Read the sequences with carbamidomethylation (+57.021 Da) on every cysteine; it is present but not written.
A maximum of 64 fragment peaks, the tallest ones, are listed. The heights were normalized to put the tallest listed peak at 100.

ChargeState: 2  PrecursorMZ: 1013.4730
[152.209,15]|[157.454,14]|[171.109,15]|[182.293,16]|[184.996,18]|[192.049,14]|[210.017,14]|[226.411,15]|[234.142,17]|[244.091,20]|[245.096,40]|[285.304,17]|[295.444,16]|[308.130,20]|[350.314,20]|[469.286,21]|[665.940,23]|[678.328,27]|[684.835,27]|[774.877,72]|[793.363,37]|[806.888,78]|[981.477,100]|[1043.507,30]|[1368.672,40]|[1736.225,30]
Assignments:
- y6, 678.328
- y12(2+), 684.835
- y7, 793.363
- y14(2+), 806.888
- precursor-CH4SO(2+), 981.477
- y9, 1043.507
- y12, 1368.672
Candidate: GLQDPM[+15.9949]PIDHIDAETTEK (prob. 0.90)
Precursor error: -2.3 ppm
Explained intensity: 45%
Bond coverage: 5 of 17
Protein's organism: Bdellovibrio bacteriovorus
Stretches of unproven order: G1-D4, P5-M6, P7-D9, H10-I11, A13-K18

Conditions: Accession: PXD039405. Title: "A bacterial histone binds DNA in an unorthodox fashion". The sample: organism: Bdellovibrio bacteriovorus; material: cells; extract: whole cell extract; method: Q Exactive, HCD, 120 min gradient. Digestion was done with trypsin. Precursor fragmentation: HCD.